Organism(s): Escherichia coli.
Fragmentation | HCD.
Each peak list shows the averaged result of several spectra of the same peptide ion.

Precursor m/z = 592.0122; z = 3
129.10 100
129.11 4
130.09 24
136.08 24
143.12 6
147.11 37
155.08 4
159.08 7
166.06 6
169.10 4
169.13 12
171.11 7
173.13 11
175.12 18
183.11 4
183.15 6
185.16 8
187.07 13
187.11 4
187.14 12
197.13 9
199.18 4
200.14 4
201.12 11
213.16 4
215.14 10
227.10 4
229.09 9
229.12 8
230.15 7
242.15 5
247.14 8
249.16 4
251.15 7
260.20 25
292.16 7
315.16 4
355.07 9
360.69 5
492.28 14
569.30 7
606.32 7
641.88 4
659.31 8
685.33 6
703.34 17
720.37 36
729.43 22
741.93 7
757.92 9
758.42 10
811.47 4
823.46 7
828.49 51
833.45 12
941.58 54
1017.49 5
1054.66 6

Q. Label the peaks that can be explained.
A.
m/z 147.11: y_1
m/z 260.20: y_2
m/z 729.43: y_6
m/z 828.49: y_7
m/z 941.58: y_8
m/z 1054.66: y_9
m/z 641.88: y_11^2
m/z 741.93: y_13^2
m/z 823.46: y_14^2
m/z 292.16: b_2
m/z 492.28: b_4
m/z 606.32: b_5
m/z 720.37: b_6
m/z 360.69: b_6^2
m/z 833.45: b_7
m/z 757.92: b_13^2
m/z 129.10: y_1-H2O
m/z 130.09: y_1-NH3
m/z 811.47: y_7-NH3
m/z 703.34: b_6-NH3
m/z 169.10: internal VS-H2O
m/z 173.13: internal SI-CO
m/z 183.11: internal SI-H2O
m/z 185.16: internal IV-CO
m/z 187.11: internal VS
m/z 201.12: internal SI
m/z 213.16: internal IV
m/z 227.10: internal PE
m/z 229.09: internal NN
m/z 315.16: internal SIN
m/z 129.11: Imm-R
m/z 136.08: Imm-Y
m/z 758.42: b_13^2 iso1

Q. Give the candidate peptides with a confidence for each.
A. KYSINNIIVSRPEIK
Probability correct: 99%

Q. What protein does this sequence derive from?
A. Putative glycosyltransferase WbbK (wbbK, P37751), residues 164 to 178.

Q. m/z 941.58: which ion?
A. The signal at m/z 941.58 is annotated y_8: the last 8 residues (IVSRPEIK), charge 1+.